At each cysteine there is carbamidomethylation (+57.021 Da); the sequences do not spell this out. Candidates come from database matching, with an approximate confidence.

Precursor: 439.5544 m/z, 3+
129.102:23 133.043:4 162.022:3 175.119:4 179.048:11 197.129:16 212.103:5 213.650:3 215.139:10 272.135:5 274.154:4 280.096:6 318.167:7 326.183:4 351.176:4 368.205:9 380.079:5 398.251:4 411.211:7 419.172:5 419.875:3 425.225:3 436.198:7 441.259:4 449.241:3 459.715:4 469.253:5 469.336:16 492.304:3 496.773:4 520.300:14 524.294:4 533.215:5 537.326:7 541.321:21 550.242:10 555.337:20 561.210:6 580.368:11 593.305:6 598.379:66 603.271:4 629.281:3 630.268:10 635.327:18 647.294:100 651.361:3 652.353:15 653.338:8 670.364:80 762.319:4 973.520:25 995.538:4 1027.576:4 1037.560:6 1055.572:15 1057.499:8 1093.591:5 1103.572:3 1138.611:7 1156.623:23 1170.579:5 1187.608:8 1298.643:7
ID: EIRRDPNRTC
Conf.: confident
Other possibilities: n/a
Modified residues: only the fixed ones
Molecular formula: C51H89N21O18S
Monoisotopic mass: 1315.6415 Da
Protein match: Large ribosomal subunit protein uL2 C-terminal domain-containing protein (mrpl-2, O45110)
Specificity: one end was not made by the enzyme
Order not fixed by the main ion series: I2-R3
Interpreted peaks: {"imm C(cam)": 133.04, "y(1)": 179.05, "internal-PN": 212.10, "a(2)": 215.14, "internal-RD": 272.14, "y(2)": 280.10, "internal-PNR": 368.21, "y(3)-NH3": 419.17, "y(3)": 436.20, "y(7) 2+": 459.72, "internal-PNRT": 469.25, "y(4)-NH3": 533.22, "b(4)-H2O": 537.33, "internal-IRRD": 541.32, "y(4)": 550.24, "b(4)": 555.34, "y(5)-H2O": 629.28, "y(5)-NH3": 630.27, "y(5)": 647.29, "b(5)-H2O": 652.35, "b(5)-NH3": 653.34, "b(5)": 670.36, "y(6)": 762.32, "b(8)": 1037.56, "y(8)-NH3": 1057.50, "b(9)": 1138.61, "y(9)-NH3": 1170.58, "y(9)": 1187.61}

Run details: The biological source of the sample is Caenorhabditis elegans. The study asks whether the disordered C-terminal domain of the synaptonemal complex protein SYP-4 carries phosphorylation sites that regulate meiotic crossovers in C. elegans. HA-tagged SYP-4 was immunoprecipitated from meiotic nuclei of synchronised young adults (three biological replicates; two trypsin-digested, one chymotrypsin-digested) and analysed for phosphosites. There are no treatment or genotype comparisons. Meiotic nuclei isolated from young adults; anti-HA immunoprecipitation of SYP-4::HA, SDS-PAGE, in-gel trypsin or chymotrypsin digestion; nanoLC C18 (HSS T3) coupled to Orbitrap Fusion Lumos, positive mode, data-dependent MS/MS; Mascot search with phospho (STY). Conditions of this sample: strain: syp-4::ha(ie29); gfp::cosa-1(meIs8); genotype: HA-tagged SYP-4, GFP-tagged COSA-1; material: meiotic nuclei from germline; time: young adult (48 hours after L1); medium: peptone-enriched nematode growth medium with E. coli OP50; treatment: bait: anti-HA antibody (SYP-4::HA); extract: anti-HA immunoprecipitation, in-gel digestion. Digest: chymotrypsin.